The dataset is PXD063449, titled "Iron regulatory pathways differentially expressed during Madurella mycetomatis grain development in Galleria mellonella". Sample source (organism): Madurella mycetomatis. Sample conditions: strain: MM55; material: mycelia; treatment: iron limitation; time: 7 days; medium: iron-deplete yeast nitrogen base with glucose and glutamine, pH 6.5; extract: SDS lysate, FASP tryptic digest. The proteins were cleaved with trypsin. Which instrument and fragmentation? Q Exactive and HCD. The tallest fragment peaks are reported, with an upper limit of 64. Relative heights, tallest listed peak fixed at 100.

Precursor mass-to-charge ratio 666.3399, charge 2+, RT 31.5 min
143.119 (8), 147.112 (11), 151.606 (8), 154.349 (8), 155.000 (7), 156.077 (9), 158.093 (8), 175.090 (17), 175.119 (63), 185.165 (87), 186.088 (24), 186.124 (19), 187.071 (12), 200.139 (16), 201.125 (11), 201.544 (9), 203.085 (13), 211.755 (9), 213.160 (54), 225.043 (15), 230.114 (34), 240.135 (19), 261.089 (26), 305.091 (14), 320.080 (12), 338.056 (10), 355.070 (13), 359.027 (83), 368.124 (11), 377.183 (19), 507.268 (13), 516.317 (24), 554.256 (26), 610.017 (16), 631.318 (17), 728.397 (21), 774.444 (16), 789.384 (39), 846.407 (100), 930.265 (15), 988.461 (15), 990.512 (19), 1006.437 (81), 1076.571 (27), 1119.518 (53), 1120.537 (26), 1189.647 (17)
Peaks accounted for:
- 175.119: y1 +R
- 631.318: y5
- 789.384: y7 +SA
- 846.407: y8 +G
- 1006.437: y9 +C(cam)
- 1119.518: y10 +I
- 213.160: b2 +LV
- 158.093: y1-NH3
- 185.165: a2
- 186.088: int. AN
- 305.091: int. C(cam)GS
Likeliest peptide: LVIC(cam)GSANLNDR
Confidence: very high, 99%
Mods: carbamidomethylation on C4; Bonds covered: 6 of 11; From protein: Phospholipase (MMYC01_206256, A0A175VY89); Residues: 641-652; Taxon: Madurella mycetomatis; Precursor neutral mass: 1330.665 Da